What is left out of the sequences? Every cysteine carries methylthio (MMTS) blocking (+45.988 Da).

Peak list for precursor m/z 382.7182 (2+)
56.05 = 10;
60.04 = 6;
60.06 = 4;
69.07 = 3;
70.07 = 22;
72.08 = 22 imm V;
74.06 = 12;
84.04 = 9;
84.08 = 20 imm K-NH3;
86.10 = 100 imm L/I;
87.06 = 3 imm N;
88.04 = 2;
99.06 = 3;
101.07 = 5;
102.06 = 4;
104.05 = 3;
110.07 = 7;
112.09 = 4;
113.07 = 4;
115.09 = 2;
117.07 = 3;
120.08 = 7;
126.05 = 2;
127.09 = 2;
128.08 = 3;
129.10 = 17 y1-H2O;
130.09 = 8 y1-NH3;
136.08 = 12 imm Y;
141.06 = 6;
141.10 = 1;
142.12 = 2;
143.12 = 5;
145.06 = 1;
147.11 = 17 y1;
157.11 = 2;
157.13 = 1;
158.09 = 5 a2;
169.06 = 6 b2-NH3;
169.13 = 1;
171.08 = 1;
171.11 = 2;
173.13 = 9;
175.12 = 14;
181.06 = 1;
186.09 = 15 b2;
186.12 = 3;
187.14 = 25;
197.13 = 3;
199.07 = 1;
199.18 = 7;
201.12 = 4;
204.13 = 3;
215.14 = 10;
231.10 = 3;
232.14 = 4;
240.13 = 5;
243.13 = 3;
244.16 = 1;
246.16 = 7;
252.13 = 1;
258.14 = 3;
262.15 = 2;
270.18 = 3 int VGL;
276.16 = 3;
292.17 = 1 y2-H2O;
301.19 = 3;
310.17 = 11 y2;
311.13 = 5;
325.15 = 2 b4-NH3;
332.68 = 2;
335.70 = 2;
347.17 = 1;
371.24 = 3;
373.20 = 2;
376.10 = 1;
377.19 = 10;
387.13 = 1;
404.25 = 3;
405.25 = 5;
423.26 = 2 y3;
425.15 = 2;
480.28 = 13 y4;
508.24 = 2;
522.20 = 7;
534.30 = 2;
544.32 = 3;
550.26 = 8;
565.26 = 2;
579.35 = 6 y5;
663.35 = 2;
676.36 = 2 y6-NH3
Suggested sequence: ANVGLYK
ID confidence: 98%
Mods: none; Molecular formula: C35H57N9O10; Calculated mass: 763.4228 Da; Precursor error: -1.3 ppm; Intensity explained: 45%; Bond coverage: 5 of 6; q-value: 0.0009; Protein match: Intermembrane lipid transfer protein VPS13 (VPS13, Q07878); Protein positions: 2544-2550; Measured neutral mass: 763.422 Da; Order not fixed by the main ion series: A1-N2

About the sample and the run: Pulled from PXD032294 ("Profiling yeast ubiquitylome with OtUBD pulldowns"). organism=Saccharomyces cerevisiae. Sample conditions: material: whole cell lysate, affinity pulldown eluate; medium: YPD; time: mid-exponential phase. Enzyme used for proteolysis: trypsin. Spectra from Q Exactive.